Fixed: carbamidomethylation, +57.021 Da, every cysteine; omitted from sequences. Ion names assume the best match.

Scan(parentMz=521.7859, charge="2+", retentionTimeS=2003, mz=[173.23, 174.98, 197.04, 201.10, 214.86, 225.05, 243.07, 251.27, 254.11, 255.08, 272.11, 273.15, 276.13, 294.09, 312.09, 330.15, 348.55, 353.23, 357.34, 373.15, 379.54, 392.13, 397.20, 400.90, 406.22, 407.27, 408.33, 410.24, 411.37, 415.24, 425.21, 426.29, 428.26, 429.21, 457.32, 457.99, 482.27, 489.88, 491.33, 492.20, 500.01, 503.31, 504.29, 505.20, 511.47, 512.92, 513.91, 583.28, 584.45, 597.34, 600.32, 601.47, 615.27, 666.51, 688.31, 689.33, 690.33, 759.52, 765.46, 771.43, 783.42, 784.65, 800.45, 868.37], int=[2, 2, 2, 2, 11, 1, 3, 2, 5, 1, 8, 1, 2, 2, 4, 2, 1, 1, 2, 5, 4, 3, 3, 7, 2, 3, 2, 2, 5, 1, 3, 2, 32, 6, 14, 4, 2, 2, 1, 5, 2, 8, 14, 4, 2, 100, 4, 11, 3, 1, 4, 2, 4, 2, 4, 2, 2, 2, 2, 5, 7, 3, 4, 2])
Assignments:
174.98  y1 +R
272.11  y2 +P
428.26  y3 +R
600.32  y5 +GD
800.45  y7 +SI
457.32  y8(2+) +I
243.07  b2 +EI
330.15  b3 +S
615.27  b6 +IGD
771.43  b7 +R
254.11  y2-18
410.24  y3-18
583.28  y5-17
783.42  y7-17
312.09  b3-18
425.21  b4-18
512.92  p-18(2+)
429.21  y3 isotope
584.45  y5-17 isotope
Suggested sequence: EISIGDRPR
How sure: 0.99
Next best: none
Chemical formula: C43H75N15O15
Calculated mass: 1041.5567 Da
Explained intensity: 61%
Protein match: YVTN family beta-propeller protein (HNR31_000666, A0A7V9Z4K9)
Species: Thermaerobacillus caldiproteolyticus
Neutral mass: 1041.557 Da
Order not fixed by the main ion series: G5-D6

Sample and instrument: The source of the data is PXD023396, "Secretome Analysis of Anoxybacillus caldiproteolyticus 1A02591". The sample was taken from Thermaerobacillus caldiproteolyticus. Sample conditions: strain: 1A02591; material: culture supernatant (secretome); medium: casein medium (0.3% casein, 0.2% yeast extract, artificial seawater, pH 7.5); time: 12 h growth at 55°C; extract: TCA/acetone precipitated proteins, trypsin digest; genome: JAEILW000000000. Digestion protease: trypsin. Acquisition: CID on LTQ Orbitrap Elite. The fragment scans are low resolution (about ±0.5 m/z).